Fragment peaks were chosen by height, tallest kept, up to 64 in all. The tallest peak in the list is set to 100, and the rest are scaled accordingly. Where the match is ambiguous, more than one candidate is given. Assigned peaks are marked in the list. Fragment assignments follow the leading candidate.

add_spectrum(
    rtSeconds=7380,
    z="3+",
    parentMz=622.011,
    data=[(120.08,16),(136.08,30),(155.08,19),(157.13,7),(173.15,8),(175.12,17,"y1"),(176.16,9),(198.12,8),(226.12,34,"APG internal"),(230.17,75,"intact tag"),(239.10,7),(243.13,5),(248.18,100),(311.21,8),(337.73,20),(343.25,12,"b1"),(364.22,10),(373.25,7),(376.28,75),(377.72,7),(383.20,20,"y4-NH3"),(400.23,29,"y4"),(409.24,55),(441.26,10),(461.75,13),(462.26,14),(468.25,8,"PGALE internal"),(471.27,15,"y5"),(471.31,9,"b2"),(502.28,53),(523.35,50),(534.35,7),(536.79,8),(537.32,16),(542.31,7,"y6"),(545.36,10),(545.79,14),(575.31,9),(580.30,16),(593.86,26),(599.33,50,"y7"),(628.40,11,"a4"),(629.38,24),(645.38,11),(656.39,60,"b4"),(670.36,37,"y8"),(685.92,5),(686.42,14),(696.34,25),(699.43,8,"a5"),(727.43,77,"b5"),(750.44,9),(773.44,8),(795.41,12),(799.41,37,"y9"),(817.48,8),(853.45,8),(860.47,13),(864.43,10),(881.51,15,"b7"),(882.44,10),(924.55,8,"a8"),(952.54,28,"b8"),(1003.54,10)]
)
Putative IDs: {"(tmt)-LQGQAPGALEAGAAPAGR": "almost certain, 99%"}
Chemical formula: C77[13C]4H135N24[15N]O25
Calculated mass: 1863.0165 Da
Backbone bonds with an ion: 13 of 17
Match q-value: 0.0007
From protein: Zinc finger CCCH-type with G patch domain-containing protein (ZGPAT, Q8N5A5)
Protein positions: 422-439
Protein's organism: Homo sapiens
Neutral mass: 1863.011 Da
Order taken from the database: G3-Q4, P6-G7, P15-G17

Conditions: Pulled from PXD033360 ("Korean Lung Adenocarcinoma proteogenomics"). The sample analysed here came from Homo sapiens. Experimental condition: material: lung tissue; clinical group: never-smoker lung adenocarcinoma without EGFR or ALK alteration; extract: tryptic peptides, high-pH reversed-phase fraction, global proteome; fraction: 13. The digestion used trypsin. Spectra were recorded on Q Exactive using HCD fragmentation.